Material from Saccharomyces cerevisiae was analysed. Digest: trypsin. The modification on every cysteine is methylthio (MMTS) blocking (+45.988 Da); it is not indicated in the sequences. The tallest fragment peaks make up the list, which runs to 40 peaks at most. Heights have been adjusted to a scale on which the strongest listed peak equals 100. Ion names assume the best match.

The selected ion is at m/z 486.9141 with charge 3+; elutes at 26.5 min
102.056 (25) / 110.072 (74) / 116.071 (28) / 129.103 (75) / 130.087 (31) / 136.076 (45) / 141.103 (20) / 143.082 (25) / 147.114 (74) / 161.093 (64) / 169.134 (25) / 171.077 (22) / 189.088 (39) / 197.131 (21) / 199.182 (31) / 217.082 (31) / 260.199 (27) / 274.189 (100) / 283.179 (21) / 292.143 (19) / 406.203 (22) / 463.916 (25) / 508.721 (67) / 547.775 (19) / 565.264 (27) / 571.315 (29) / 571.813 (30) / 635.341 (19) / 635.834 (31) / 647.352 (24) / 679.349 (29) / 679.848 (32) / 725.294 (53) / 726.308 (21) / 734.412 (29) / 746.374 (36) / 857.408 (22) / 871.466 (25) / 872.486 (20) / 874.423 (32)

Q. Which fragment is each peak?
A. 147.114 = y1; 260.199 = y2; 635.341 = y5; 734.412 = y6; 871.466 = y7; 571.315 = y10++; 635.834 = y11++; 679.349 = y12++; 189.088 = b2; 129.103 = y1-H2O; 130.087 = y1-NH3; 647.352 = y12-CH4SO++; 171.077 = b2-H2O; 161.093 = a2; 102.056 = imm E; 110.072 = imm H; 571.813 = y10++ isotope; 679.848 = y12++ isotope

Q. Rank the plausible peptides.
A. TSEAQAHVDIM[Oxidation]LK, probability 0.99

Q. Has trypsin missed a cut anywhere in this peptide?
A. No missed sites.